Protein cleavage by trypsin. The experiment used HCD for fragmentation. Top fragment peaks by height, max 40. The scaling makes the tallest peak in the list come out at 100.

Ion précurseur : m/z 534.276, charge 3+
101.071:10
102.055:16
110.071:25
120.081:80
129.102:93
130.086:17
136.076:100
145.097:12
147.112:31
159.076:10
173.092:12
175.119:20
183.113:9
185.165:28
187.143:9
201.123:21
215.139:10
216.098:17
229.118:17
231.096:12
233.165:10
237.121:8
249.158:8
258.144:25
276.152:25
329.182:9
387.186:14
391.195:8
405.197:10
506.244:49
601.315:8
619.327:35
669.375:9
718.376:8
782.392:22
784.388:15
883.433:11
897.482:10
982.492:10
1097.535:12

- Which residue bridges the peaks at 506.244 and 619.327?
  The gap is 113.083, which matches leucine or isoleucine (L/I), residue mass 113.084.

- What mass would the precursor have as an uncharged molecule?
  (m/z − 1.00728) × 3 = 1599.806 Da.

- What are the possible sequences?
  IDFKDVTYLTEEK
Estimated probability: 0.99
Also possible: nothing close

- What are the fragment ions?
  y(1) = 147.112, y(2) = 276.152, y(3) = 405.197, y(4) = 506.244, y(5) = 619.327, y(6) = 782.392, y(7) = 883.433, y(9) = 1097.535, b(2) = 229.118, b(6) = 718.376, b(8) = 982.492, y(1)-H2O = 129.102, y(1)-NH3 = 130.086, y(2)-H2O = 258.144, y(3)-H2O = 387.186, y(5)-H2O = 601.315, a(2) = 201.123, int LT-CO = 187.143, int LT = 215.139, int TE = 231.096, int DFK = 391.195, immonium E = 102.055, immonium F = 120.081, immonium Y = 136.076